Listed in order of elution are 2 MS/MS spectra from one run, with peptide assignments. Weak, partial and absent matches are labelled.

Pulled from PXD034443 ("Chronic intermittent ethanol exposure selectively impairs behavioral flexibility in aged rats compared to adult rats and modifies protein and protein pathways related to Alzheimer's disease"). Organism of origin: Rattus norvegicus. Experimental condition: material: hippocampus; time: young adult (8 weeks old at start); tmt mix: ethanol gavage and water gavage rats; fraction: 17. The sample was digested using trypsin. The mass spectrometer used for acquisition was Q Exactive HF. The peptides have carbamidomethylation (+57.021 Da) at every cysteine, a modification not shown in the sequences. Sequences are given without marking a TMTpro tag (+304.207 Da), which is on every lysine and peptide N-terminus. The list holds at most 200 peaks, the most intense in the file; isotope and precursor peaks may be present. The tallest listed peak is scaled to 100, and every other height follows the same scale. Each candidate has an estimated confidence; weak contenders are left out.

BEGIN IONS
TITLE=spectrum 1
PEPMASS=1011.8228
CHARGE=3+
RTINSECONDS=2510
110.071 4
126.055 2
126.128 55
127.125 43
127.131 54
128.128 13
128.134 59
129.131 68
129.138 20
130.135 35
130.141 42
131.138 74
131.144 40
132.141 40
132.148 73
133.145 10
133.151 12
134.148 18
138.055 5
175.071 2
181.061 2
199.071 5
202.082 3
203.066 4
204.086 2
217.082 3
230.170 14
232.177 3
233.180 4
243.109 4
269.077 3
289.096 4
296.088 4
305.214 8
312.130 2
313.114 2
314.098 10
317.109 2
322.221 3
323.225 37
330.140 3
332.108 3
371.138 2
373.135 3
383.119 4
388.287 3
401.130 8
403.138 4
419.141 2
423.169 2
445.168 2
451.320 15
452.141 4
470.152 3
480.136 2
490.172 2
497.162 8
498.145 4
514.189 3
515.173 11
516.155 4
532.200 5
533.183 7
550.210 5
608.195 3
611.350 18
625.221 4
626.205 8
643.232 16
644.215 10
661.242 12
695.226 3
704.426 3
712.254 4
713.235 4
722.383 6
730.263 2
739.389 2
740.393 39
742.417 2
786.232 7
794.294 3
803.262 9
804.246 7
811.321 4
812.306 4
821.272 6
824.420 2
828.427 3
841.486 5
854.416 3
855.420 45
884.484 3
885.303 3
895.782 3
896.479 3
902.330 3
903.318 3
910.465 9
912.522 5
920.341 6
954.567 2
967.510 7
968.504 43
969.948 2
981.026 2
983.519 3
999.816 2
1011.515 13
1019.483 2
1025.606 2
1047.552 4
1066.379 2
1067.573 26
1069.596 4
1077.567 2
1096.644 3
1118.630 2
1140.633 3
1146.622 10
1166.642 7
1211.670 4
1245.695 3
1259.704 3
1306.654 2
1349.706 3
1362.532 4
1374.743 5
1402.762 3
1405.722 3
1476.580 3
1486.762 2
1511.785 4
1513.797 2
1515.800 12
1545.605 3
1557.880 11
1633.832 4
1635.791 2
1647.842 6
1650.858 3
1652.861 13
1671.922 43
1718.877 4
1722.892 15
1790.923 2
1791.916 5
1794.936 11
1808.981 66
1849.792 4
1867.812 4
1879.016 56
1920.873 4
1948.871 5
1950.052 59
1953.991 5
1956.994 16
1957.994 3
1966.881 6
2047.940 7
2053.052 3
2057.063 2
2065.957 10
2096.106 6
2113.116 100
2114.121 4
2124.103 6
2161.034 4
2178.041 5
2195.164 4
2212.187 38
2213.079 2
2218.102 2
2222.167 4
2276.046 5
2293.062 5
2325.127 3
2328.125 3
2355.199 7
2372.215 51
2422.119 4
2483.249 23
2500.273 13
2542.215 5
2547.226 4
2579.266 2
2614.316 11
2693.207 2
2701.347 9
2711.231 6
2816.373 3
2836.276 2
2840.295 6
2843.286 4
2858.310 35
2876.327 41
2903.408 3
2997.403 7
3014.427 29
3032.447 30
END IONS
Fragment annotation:
m/z 451.320: y(1)
m/z 611.350: y(2)
m/z 740.393: y(3)
m/z 855.420: y(4)
m/z 968.504: y(5)
m/z 1067.573: y(6)
m/z 1166.642: y(7)
m/z 1647.842: y(12)
m/z 824.420: y(12)^2
m/z 1867.812: b(14)
m/z 1966.881: b(15)
m/z 2065.957: b(16)
m/z 722.383: y(3)-18
m/z 1948.871: b(15)-18
m/z 2047.940: b(16)-18
m/z 2161.034: b(17)-18
m/z 2276.046: b(18)-18
m/z 110.071: Imm-H
m/z 305.214: cleaved tag
m/z 126.128: reporter ion
m/z 127.125: reporter ion
m/z 127.131: reporter ion
m/z 128.128: reporter ion
m/z 128.134: reporter ion
m/z 129.131: reporter ion
m/z 129.138: reporter ion
m/z 130.135: reporter ion
m/z 130.141: reporter ion
m/z 131.138: reporter ion
m/z 131.144: reporter ion
m/z 132.141: reporter ion
m/z 132.148: reporter ion
m/z 133.145: reporter ion
m/z 133.151: reporter ion
m/z 134.148: reporter ion
ID: ESNSNQCVYAAHN[Deamidated]SVVIDECK (possible, 55%) or ESNSN[Deamidated]QCVYAAHNSVVIDECK (unlikely, 20%) or ESN[Deamidated]SNQCVYAAHNSVVIDECK (unlikely, 10%)
Observed mass: 3032.447 Da

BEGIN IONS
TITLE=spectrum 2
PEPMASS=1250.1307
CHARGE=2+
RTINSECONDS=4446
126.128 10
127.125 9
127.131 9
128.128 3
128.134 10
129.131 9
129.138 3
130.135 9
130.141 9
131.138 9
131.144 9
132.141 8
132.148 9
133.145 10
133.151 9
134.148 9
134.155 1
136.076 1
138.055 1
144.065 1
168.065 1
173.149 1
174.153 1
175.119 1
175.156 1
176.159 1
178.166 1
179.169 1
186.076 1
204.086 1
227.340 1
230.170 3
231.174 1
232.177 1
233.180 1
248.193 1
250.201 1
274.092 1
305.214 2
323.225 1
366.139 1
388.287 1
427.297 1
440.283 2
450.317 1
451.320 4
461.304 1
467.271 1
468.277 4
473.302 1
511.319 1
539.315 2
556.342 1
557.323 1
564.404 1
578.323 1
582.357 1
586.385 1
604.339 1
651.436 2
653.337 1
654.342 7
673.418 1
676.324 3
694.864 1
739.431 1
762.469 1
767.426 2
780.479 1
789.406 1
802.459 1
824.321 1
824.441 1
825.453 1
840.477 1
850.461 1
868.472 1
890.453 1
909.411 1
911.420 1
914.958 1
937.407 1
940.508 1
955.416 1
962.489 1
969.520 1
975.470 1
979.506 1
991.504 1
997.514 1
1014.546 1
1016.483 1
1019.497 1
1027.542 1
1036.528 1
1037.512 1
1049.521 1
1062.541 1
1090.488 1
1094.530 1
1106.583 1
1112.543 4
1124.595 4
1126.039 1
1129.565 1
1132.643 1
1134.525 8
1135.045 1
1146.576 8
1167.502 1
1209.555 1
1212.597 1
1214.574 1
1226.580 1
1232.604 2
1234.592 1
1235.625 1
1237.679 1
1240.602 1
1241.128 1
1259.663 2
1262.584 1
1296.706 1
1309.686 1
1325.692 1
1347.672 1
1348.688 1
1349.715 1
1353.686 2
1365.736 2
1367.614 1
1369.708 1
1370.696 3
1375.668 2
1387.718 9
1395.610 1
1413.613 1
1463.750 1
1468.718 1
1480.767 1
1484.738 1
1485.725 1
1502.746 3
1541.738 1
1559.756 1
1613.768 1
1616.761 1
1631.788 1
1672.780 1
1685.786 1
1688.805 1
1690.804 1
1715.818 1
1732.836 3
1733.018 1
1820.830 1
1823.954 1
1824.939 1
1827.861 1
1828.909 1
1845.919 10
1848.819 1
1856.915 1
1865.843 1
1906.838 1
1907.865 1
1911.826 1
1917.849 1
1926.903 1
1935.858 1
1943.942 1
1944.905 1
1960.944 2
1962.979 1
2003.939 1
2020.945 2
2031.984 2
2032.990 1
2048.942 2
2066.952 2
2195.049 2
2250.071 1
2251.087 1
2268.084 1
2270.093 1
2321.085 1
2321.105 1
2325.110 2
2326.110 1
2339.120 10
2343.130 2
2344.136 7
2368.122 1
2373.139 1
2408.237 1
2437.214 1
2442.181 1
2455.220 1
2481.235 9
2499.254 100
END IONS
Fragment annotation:
m/z 451.320: y(1)
m/z 564.404: y(2)
m/z 651.436: y(3)
m/z 802.459: y(4)
m/z 962.489: y(5)
m/z 1049.521: y(6)
m/z 1146.576: y(7)
m/z 1259.663: y(8)
m/z 1387.718: y(9)
m/z 1502.746: y(10)
m/z 1631.788: y(11)
m/z 1732.836: y(12)
m/z 1845.919: y(13)
m/z 1960.944: y(14)
m/z 2031.984: y(15)
m/z 468.277: b(1)
m/z 539.315: b(2)
m/z 654.342: b(3)
m/z 767.426: b(4)
m/z 868.472: b(5)
m/z 997.514: b(6)
m/z 1112.543: b(7)
m/z 1240.602: b(8)
m/z 1353.686: b(9)
m/z 1848.819: b(13)
m/z 1935.858: b(14)
m/z 2048.942: b(15)
m/z 1369.708: y(9)-18
m/z 1370.696: y(9)-17
m/z 1484.738: y(10)-18
m/z 1485.725: y(10)-17
m/z 1613.768: y(11)-18
m/z 1715.818: y(12)-17
m/z 1828.909: y(13)-17
m/z 914.958: y(13)-17^2
m/z 850.461: b(5)-18
m/z 979.506: b(6)-18
m/z 1094.530: b(7)-18
m/z 1917.849: b(14)-18
m/z 440.283: a(1)
m/z 511.319: a(2)
m/z 739.431: a(4)
m/z 840.477: a(5)
m/z 969.520: a(6)
m/z 1325.692: a(9)
m/z 1820.830: a(13)
m/z 1907.865: a(14)
m/z 2020.945: a(15)
m/z 1241.128: prec-18^2
m/z 2499.254: prec
m/z 136.076: Imm-Y
m/z 305.214: cleaved tag
m/z 126.128: reporter ion
m/z 127.125: reporter ion
m/z 127.131: reporter ion
m/z 128.128: reporter ion
m/z 128.134: reporter ion
m/z 129.131: reporter ion
m/z 129.138: reporter ion
m/z 130.135: reporter ion
m/z 130.141: reporter ion
m/z 131.138: reporter ion
m/z 131.144: reporter ion
m/z 132.141: reporter ion
m/z 132.148: reporter ion
m/z 133.145: reporter ion
m/z 133.151: reporter ion
m/z 134.148: reporter ion
m/z 134.155: reporter ion
m/z 2032.990: y(15) M+1
ID: YADLTEDQLPSCESLK and a sodium ion in place of a proton (+21.982 Da), position not fixed by the fragments (probable, 90%)
Organism: Rattus norvegicus
Observed mass: 2498.247 Da